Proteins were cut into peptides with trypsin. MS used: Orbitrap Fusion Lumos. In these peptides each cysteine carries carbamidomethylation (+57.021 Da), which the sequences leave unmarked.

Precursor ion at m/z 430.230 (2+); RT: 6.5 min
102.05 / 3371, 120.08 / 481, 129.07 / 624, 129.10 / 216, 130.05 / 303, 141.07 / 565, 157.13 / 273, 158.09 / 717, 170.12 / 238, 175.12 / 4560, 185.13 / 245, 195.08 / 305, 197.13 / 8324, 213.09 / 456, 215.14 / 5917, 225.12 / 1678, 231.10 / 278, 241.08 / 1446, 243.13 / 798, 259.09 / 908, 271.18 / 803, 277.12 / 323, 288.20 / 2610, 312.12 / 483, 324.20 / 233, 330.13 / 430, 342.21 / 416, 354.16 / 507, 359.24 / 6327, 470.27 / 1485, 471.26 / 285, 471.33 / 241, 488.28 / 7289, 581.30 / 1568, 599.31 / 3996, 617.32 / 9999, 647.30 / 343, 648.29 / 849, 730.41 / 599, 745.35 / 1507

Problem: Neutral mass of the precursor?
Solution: It is 858.445 Da, since (m/z − 1.00728) × 2 gives that value.

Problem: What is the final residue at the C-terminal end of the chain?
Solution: That is arginine (R).

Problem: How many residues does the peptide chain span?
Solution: 7 residues long.

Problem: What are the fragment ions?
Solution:
* 175.12 = y1+ +R
* 288.20 = y2+ +L
* 359.24 = y3+ +A
* 488.28 = y4+ +E
* 617.32 = y5+ +E
* 730.41 = y6+ +L
* 243.13 = b2+ +EL
* 158.09 = y1-NH3+
* 271.18 = y2-NH3+
* 342.21 = y3-NH3+
* 470.27 = y4-H2O+
* 599.31 = y5-H2O+
* 225.12 = b2-H2O+
* 354.16 = b3-H2O+
* 102.05 = a1+
* 215.14 = a2+
* 157.13 = internal-AL-CO
* 185.13 = internal-AL
* 231.10 = internal-EE-CO
* 241.08 = internal-EE-H2O
* 259.09 = internal-EE
* 312.12 = internal-EEA-H2O
* 330.13 = internal-EEA

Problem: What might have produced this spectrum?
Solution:
1) ELEEALR | good
2) ELEEAIR | speculative
3) EIEEALR | speculative

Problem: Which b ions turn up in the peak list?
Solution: b2.

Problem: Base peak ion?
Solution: For m/z 617.32, the assignment is y5+: the last 5 residues (EEALR), charge 1+.